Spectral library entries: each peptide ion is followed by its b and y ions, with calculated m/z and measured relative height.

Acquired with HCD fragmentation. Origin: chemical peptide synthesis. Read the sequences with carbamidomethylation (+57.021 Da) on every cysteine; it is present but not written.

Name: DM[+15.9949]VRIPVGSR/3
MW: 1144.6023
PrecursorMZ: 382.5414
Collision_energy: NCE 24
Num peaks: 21
160.090 4 y3++
175.119 66 y1
258.150 383 y5++
259.623 210 b4++
262.151 25 y2
263.070 110 b2
314.692 6 y6++
316.165 99 b5++
319.172 899 y3
362.138 12 b3
364.692 92 b6++
392.743 228 y7++
414.226 5 b7++
418.241 407 y4
442.277 999 y8++
515.294 645 y5
515.795 59 y9++
518.239 411 b4
628.378 35 y6
631.323 498 b5
827.444 3 b7

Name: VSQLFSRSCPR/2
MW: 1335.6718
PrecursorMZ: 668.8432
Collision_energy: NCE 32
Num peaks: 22
175.119 576 y1
187.108 352 b2
272.172 890 y2
315.166 999 b3
381.687 85 y6++
428.250 541 b4
432.202 396 y3
455.222 215 y7++
511.764 271 y8++
519.234 846 y4
575.319 134 b5
575.793 393 y9++
619.309 607 y10++
675.336 51 y5
762.368 119 y6
818.452 257 b7
905.484 163 b8
909.436 130 y7
1022.520 110 y8
1065.515 609 b9
1150.579 47 y9
1162.567 141 b10

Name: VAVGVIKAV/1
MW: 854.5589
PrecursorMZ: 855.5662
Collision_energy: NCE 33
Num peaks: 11
171.113 120 b2
270.181 135 b3
317.218 384 y3
327.203 999 b4
426.271 521 b5
430.302 110 y4
539.355 107 b6
586.392 42 y6
667.450 38 b7
685.461 45 y7
738.487 238 b8

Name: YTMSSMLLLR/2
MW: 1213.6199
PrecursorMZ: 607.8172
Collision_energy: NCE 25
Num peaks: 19
175.119 47 y1
265.118 427 b2
288.203 67 y2
396.159 22 b3
401.287 83 y3
410.241 4 y7++
475.762 116 y8++
483.191 36 b4
514.371 108 y4
526.286 39 y9++
570.223 5 b5
645.412 135 y5
701.263 5 b6
732.444 293 y6
814.347 11 b7
819.476 658 y7
927.431 5 b8
950.516 999 y8
1051.564 208 y9

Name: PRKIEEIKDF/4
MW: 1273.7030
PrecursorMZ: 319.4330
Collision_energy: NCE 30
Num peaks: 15
166.086 575 y1
191.632 71 b3++
248.174 260 b4++
254.161 736 b2
281.113 130 y2
312.695 431 b5++
332.206 62 b8+++
370.549 224 b9+++
377.216 519 b6++
382.256 659 b3
409.208 999 y3
433.758 165 b7++
495.340 245 b4
624.383 222 b5
753.425 303 b6

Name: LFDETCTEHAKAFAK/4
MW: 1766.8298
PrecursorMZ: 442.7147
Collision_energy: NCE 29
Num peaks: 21
147.113 767 y1
218.150 208 y2
261.160 266 b2
318.197 47 y6++
365.218 131 y3
376.187 103 b3
386.727 321 y7++
421.877 132 y11+++
436.255 382 y4
451.248 126 y8++
501.772 625 y9++
505.229 110 b4
564.350 115 y5
581.787 762 y10++
606.277 102 b5
632.311 999 y11++
635.388 179 y6
696.832 389 y12++
754.346 608 y13++
772.446 138 y7
1162.567 58 y10

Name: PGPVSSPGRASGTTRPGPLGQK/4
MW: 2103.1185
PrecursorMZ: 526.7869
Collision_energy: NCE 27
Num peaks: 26
147.113 12 y1
155.081 49 b2
252.134 3 b3
332.193 2 y3
348.706 2 y7++
351.203 14 b4
352.205 2 y10+++
438.235 4 b5
470.248 9 b15+++
521.606 8 b17+++
527.294 999 y16+++
556.304 26 y17+++
556.315 26 y11++
585.315 121 y18+++
591.652 7 b19+++
610.659 8 b20+++
618.338 44 y19+++
635.349 2 y13++
650.689 168 y20+++
653.345 22 b21+++
669.696 258 y21+++
696.404 6 y7
790.437 5 y16++
833.953 2 y17++
877.469 7 y18++
927.003 3 y19++

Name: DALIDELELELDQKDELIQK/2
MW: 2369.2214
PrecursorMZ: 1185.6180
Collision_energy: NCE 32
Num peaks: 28
147.113 78 y1
187.071 261 b2
275.171 329 y2
300.155 999 b3
388.255 261 y3
413.239 245 b4
501.340 101 y4
528.266 106 b5
630.382 160 y5
657.309 444 b6
745.409 151 y6
770.393 203 b7
857.467 39 y14++
870.931 23 b15++
873.504 137 y7
899.436 357 b8
921.988 73 y15++
979.502 82 y16++
1001.563 234 y8
1012.520 83 b9
1036.044 35 y17++
1116.589 246 y9
1141.562 119 b10
1229.674 308 y10
1358.716 261 y11
1471.800 238 y12
1600.843 104 y13
1713.927 32 y14

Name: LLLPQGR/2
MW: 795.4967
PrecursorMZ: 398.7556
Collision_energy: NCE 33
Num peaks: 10
175.119 112 y1
227.175 492 b2
229.130 252 y4++
232.140 30 y2
285.672 50 y5++
340.259 12 b3
360.199 52 y3
457.252 999 y4
570.336 473 y5
683.420 84 y6

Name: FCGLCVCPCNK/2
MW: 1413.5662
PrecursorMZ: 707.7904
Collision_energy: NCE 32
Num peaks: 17
147.113 69 y1
261.156 131 y2
308.106 271 b2
365.128 374 b3
421.186 95 y3
469.188 23 y7++
478.212 45 b4
518.239 999 y4
634.256 38 y10++
638.242 26 b5
678.270 447 y5
737.311 13 b6
777.338 192 y6
937.369 439 y7
1050.453 92 y8
1107.474 451 y9
1267.505 28 y10

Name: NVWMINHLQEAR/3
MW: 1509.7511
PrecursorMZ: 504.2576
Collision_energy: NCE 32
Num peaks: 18
175.119 232 y1
214.119 469 b2
246.156 583 y2
375.199 122 y3
377.204 322 y6++
400.198 102 b3
434.225 391 y7++
490.767 472 y8++
503.257 486 y4
531.238 18 b4
556.287 934 y9++
616.341 543 y5
649.327 999 y10++
698.861 51 y11++
753.400 391 y6
867.443 635 y7
980.527 422 y8
1111.568 100 y9

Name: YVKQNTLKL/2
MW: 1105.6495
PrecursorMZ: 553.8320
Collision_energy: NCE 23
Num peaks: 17
260.197 500 y2
263.139 456 b2
367.695 64 b6++
373.281 63 y3
391.234 46 b3
422.766 939 y7++
472.300 230 y8++
488.285 734 b8++
519.293 64 b4
588.372 113 y5
633.336 43 b5
716.430 356 y6
734.383 79 b6
844.525 999 y7
847.467 966 b7
943.594 57 y8
975.562 44 b8

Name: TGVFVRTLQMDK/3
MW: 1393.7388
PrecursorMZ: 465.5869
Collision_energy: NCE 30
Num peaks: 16
147.113 221 y1
159.076 239 b2
258.145 61 b3
262.140 155 y2
393.180 96 y3
446.239 48 y7++
495.774 179 y8++
504.282 11 b5
521.239 15 y4
569.308 999 y9++
618.842 354 y10++
647.353 716 y11++
735.371 38 y6
891.472 15 y7
990.540 18 y8
1137.609 38 y9